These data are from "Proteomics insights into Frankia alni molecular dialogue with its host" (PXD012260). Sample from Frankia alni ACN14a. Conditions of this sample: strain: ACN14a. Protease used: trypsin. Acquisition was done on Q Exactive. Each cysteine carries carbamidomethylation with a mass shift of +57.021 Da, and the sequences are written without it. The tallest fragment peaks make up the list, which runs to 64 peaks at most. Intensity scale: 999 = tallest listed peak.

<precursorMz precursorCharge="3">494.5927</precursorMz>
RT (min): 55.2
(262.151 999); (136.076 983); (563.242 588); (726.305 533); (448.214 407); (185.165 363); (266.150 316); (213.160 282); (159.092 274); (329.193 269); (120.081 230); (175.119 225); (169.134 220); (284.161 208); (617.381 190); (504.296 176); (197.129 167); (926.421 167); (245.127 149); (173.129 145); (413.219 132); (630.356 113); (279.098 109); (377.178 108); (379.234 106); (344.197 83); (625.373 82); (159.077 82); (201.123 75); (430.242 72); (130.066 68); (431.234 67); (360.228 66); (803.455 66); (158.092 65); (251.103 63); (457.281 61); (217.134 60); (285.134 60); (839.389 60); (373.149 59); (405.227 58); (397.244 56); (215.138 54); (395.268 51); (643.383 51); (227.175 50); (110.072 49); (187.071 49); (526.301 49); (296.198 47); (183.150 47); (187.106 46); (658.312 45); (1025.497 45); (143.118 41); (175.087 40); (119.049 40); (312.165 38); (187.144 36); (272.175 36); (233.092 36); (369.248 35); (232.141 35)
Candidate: IVFPVSIYDADSR (0.99)
Chemical formula: C68H104N16O21
Theoretical neutral mass: 1480.7562 Da
Precursor error: +0.1 ppm
Backbone bonds with an ion: 11 of 12
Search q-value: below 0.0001
Species: Frankia alni
Observed mass: 1480.756 Da
Peak identities: 262.151 y2 | 136.076 Imm-Y | 563.242 y5 | 726.305 y6 | 448.214 y4 | 185.165 a2 | 266.150 internal PVS-H2O | 213.160 b2 | 120.081 Imm-F | 175.119 y1 | 169.134 internal PV-CO | 284.161 internal PVS | 197.129 internal PV | 926.421 y8 | 245.127 y2-NH3 | 173.129 internal SI-CO | 279.098 internal YD | 377.178 y3 | 344.197 internal VFP | 625.373 b6-H2O | 159.077 internal DA-CO | 201.123 internal SI | 360.228 b3 | 158.092 y1-NH3 | 251.103 internal YD-CO | 457.281 b4 | 839.389 y7 | 397.244 internal PVSI | 643.383 b6 | 187.071 internal DA | 187.106 internal VS | 1025.497 y9